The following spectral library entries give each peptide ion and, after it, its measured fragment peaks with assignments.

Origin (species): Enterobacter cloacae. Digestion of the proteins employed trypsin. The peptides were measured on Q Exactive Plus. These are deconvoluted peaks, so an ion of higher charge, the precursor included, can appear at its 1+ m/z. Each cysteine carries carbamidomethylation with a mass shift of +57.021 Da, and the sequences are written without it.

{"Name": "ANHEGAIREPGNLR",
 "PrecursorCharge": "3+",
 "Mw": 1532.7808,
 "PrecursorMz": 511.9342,
 "peakList": [[110.072, 1702, "imm H"], [129.103, 1315], [130.087, 208], [136.076, 182], [141.066, 358], [147.113, 365], [158.093, 272, "a2"], [169.061, 368, "b2-NH3"], [171.077, 168], [175.119, 926, "y1"], [186.088, 228, "b2"], [201.124, 194], [207.080, 424], [235.075, 1014], [246.157, 170], [246.182, 184], [267.109, 338, "HE internal"], [284.159, 190], [301.187, 277], [305.137, 362, "b3-H2O"], [306.119, 517, "b3-NH3"], [323.147, 516, "b3"], [348.159, 661], [417.258, 189], [470.903, 405], [481.230, 199, "b9-NH3^2+"], [488.243, 303], [556.321, 1057, "y5"], [617.339, 348], [631.354, 895], [657.334, 638], [674.360, 2029], [685.365, 376, "y6"], [714.356, 193], [744.441, 290], [783.391, 657], [787.443, 992], [795.389, 213], [843.399, 308], [874.471, 253], [875.454, 199], [884.455, 181], [896.473, 341], [941.461, 346], [954.551, 185, "y8"], [1005.441, 312], [1082.610, 5571, "y10"], [1193.639, 575, "y11-H2O"], [1211.651, 6792, "y11"], [1229.566, 230, "b12-NH3"], [1297.606, 1295], [1312.693, 260], [1331.685, 351, "y12-NH3"], [1348.712, 10000, "y12"], [1358.691, 289], [1428.704, 1420], [1445.730, 854, "y13-NH3"], [1462.738, 269], [1463.756, 400], [1473.728, 266], [1480.729, 420], [1498.753, 1993], [1516.766, 4961], [1534.783, 1317]]}
Certainty: 0.99

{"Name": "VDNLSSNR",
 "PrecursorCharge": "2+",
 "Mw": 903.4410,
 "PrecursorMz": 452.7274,
 "peakList": [[70.066, 721], [70.413, 480], [72.082, 5049, "imm V"], [74.061, 524], [84.045, 540], [84.082, 2275], [86.097, 3774, "imm L/I"], [87.056, 764, "imm N"], [88.040, 225, "imm D"], [101.071, 245], [101.108, 241], [102.055, 356], [110.072, 1267], [112.088, 369, "imm R-NH3"], [115.087, 315], [127.087, 314], [129.103, 2695], [133.043, 230], [136.076, 571], [143.082, 230], [147.113, 419], [158.093, 306, "y1-NH3"], [169.097, 440], [173.129, 10000], [175.119, 2771, "y1"], [187.108, 875, "a2"], [187.144, 243], [197.104, 229], [200.140, 486], [201.124, 1583], [204.135, 328], [215.104, 789, "b2"], [215.139, 263], [225.099, 1259], [230.078, 229], [272.136, 280, "y2-NH3"], [272.172, 1271], [274.188, 242], [286.151, 269], [303.177, 916], [324.191, 397], [329.147, 675, "b3"], [376.198, 558, "y3"], [399.710, 226], [423.723, 365], [432.220, 348], [444.734, 365], [445.227, 446], [463.226, 2939, "y4"], [503.256, 2307], [576.311, 1410, "y5"], [611.305, 232], [618.286, 461], [661.353, 756], [663.331, 458], [673.327, 236, "y6-NH3"], [678.361, 1412], [687.303, 277], [690.353, 1689, "y6"], [705.318, 6699], [774.432, 237], [788.354, 388, "y7-NH3"], [805.381, 1285, "y7"], [816.352, 237]]}
Certainty: 0.99

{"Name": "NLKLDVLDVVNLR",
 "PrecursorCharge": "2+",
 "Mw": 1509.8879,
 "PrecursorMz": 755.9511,
 "peakList": [[110.072, 1681], [120.081, 2010], [127.087, 659], [129.103, 8311], [130.087, 781], [136.076, 2382], [147.113, 1257], [159.092, 590], [171.076, 585], [175.119, 1744, "y1"], [183.114, 683], [187.108, 677], [187.145, 558], [188.103, 1019], [197.129, 604], [198.088, 1373], [199.181, 1278], [200.140, 4185, "a2"], [201.124, 663], [208.107, 594], [215.139, 591], [216.098, 1674], [227.176, 875], [228.135, 1722, "b2"], [242.186, 620, "LK internal"], [252.171, 581], [260.198, 898], [311.172, 1669], [325.187, 814], [329.183, 1646], [339.203, 757, "b3-NH3"], [424.254, 1209], [442.270, 835], [469.313, 1929, "b4"], [584.342, 570, "b5"], [600.383, 2668, "y5"], [704.413, 943], [715.413, 2120, "y6"], [732.414, 591], [744.371, 848], [747.434, 795, "prec-NH3^2+"], [763.424, 571], [779.454, 573], [780.448, 955], [828.495, 3945, "y7"], [893.538, 704], [927.566, 3284, "y8"], [953.508, 1484], [954.510, 5405], [961.507, 1469], [1042.590, 7856, "y9"], [1067.595, 1418], [1074.622, 780], [1155.676, 10000, "y10"], [1175.547, 600], [1184.643, 635], [1193.542, 595], [1283.760, 2756], [1283.771, 4653, "y11"], [1490.822, 5083], [1665.974, 3770], [1691.955, 1046], [1708.979, 1342], [1710.963, 569]]}
Certainty: 0.99

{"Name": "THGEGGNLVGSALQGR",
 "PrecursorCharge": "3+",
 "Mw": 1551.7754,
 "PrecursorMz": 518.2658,
 "peakList": [[149.046, 224], [167.056, 248], [175.120, 251, "y1"], [195.089, 109, "HG internal"], [198.088, 211, "GSA-H2O internal"], [216.099, 150, "GSA internal"], [232.142, 440, "y2"], [239.116, 490, "b2"], [242.151, 120, "LQ internal"], [262.141, 105], [281.051, 157], [296.138, 110, "b3"], [299.063, 1199], [329.184, 141, "GSAL internal"], [343.175, 157, "y3-NH3"], [344.977, 164], [359.029, 165], [360.201, 723, "y3"], [415.039, 316], [425.180, 275, "b4"], [473.286, 1409, "y4"], [528.242, 177], [539.223, 309, "b6"], [544.323, 885, "y5"], [605.309, 138], [608.247, 204], [625.272, 185, "a7"], [631.357, 1129, "y6"], [635.258, 197, "b7-H2O"], [636.246, 271, "b7-NH3"], [653.267, 5918, "b7"], [670.366, 723, "y7-H2O"], [671.357, 407, "y7-NH3"], [688.377, 10000, "y7"], [721.330, 490], [738.357, 1161, "a8"], [748.336, 659, "b8-H2O"], [749.329, 151, "b8-NH3"], [766.352, 5259, "b8"], [769.443, 132, "y8-H2O"], [787.445, 1477, "y8"], [820.398, 153], [865.415, 233, "b9"]]}
Certainty: 0.99

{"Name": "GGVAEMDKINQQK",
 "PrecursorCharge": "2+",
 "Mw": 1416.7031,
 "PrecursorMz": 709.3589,
 "peakList": [[101.072, 756, "imm Q"], [110.072, 1972], [115.051, 593, "b2"], [117.067, 605], [120.082, 791], [129.103, 4879, "y1-H2O"], [130.087, 851, "y1-NH3"], [136.076, 10000], [145.062, 1099], [147.113, 1939, "y1"], [158.093, 642], [175.120, 2198], [201.089, 1010], [210.026, 5160], [214.119, 4471, "b3"], [218.152, 820], [221.094, 610], [223.110, 647], [235.145, 647], [240.137, 716], [257.162, 1400, "y2-H2O"], [258.147, 1064, "y2-NH3"], [263.141, 550], [285.158, 1389, "b4"], [290.116, 1036], [315.131, 580], [315.164, 902], [329.111, 632], [332.195, 679], [385.223, 663, "y3-H2O"], [386.209, 1165, "y3-NH3"], [400.150, 652], [414.203, 748, "b5"], [419.229, 906], [452.228, 2243], [498.267, 1194], [517.277, 1731, "y4"], [539.258, 2142], [564.251, 899], [625.304, 651], [626.300, 1622], [630.362, 1294, "y5"], [657.803, 682], [666.449, 1104], [691.320, 550], [692.326, 3107], [754.347, 1987], [758.459, 1373, "y6"], [770.347, 688, "b8-H2O"], [799.368, 591], [850.858, 559], [857.381, 569], [873.486, 3109, "y7"], [901.454, 779, "b9"], [914.397, 1202], [915.450, 750], [995.526, 3404], [1004.522, 2797, "y8"], [1133.564, 2674, "y9"], [1204.600, 4715, "y10"], [1221.529, 512], [1331.709, 1094], [1372.672, 996], [1399.703, 2366]]}
Certainty: 0.99

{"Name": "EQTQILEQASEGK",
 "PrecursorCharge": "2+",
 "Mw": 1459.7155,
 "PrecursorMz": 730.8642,
 "peakList": [[101.072, 757, "imm Q"], [102.056, 951, "a1"], [110.072, 1744], [119.082, 711], [129.067, 2445], [129.103, 1541, "y1-H2O"], [130.087, 652, "y1-NH3"], [136.076, 1130], [147.077, 729], [147.114, 1268, "y1"], [159.077, 394, "AS internal"], [175.120, 1123], [204.135, 1986, "y2"], [212.105, 1305], [216.098, 1089], [223.074, 554], [225.099, 455], [230.115, 3726, "a2"], [240.099, 3713, "b2-H2O"], [241.083, 770, "b2-NH3"], [244.094, 587], [257.161, 841], [258.109, 2316, "b2"], [258.144, 2163], [275.172, 1753], [323.137, 1302], [324.119, 431], [333.180, 731, "y3"], [338.129, 743], [340.164, 1311, "QTQ-H2O internal"], [341.146, 1882, "b3-H2O"], [343.200, 637, "TQI internal"], [356.140, 1599], [358.175, 1024, "QTQ internal"], [371.194, 456, "LEQ internal"], [390.198, 570], [420.210, 2345, "y4"], [451.191, 2810], [455.213, 605], [469.205, 2471, "b4-H2O"], [491.247, 2068, "y5"], [506.274, 4019], [564.268, 751], [582.286, 1709, "b5-H2O"], [584.250, 416], [602.282, 1212, "y6-NH3"], [619.307, 1649, "y6"], [621.822, 493], [677.355, 419], [689.382, 426], [748.349, 4260, "y7"], [766.357, 757], [784.362, 406], [843.423, 454, "y8-H2O"], [861.431, 10000, "y8"], [974.523, 5640, "y9"], [1006.501, 887], [1085.539, 1040, "y10-NH3"], [1102.569, 1148, "y10"], [1105.553, 411], [1175.615, 415], [1203.624, 3259, "y11"], [1205.608, 530], [1231.612, 892]]}
Certainty: 0.99